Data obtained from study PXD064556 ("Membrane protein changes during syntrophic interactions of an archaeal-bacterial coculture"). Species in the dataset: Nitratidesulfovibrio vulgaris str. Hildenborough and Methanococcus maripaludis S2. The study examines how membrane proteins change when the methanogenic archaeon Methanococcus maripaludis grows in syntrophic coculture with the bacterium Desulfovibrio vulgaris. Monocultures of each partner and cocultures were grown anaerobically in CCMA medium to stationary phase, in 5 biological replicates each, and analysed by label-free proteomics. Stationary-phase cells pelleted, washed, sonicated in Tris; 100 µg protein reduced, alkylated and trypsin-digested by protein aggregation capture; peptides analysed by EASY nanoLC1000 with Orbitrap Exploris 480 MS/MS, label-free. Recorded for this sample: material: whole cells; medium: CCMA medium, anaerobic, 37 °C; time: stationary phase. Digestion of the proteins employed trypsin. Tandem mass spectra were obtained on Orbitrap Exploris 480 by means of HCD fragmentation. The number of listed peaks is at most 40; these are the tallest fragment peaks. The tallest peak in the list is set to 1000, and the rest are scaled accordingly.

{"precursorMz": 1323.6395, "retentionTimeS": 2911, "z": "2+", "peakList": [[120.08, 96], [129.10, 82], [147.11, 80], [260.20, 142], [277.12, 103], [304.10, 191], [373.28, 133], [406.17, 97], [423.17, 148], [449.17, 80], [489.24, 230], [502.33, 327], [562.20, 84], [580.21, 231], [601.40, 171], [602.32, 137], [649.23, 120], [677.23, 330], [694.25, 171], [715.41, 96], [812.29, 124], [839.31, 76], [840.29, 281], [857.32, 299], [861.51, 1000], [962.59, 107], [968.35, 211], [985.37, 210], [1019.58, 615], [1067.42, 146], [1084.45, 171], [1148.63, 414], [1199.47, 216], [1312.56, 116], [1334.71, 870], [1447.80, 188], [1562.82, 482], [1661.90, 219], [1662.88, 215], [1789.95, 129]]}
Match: MGDFENYQVDIWEGTPYVEILK [0.99]
Monoisotopic mass: 2645.2360 Da
Intensity explained: 91%
Precursor neutral mass: 2645.264 Da
Annotated peaks: 861.51 y7; 1334.71 y11; 1019.58 y9; 1562.82 y13; 1148.63 y10; 677.23 b6-NH3; 502.33 y4; 857.32 b7; 840.29 b7-NH3; 580.21 b5; 489.24 internal PYVE; 1661.90 y14; 1199.47 b10; 968.35 b8-NH3; 985.37 b8; 304.10 b3; 1447.80 y12; 1084.45 b9; 694.25 b6; 601.40 y5; 1067.42 b9-NH3; 260.20 y2; 373.28 y3; 1789.95 y15; 1312.56 b11; 277.12 internal FE; 406.17 internal NYQ; 120.08 imm F; 715.41 internal PYVEIL; 562.20 b5-H2O; 129.10 y1-H2O; 147.11 y1; 449.17 internal GDFE; 839.31 b7-H2O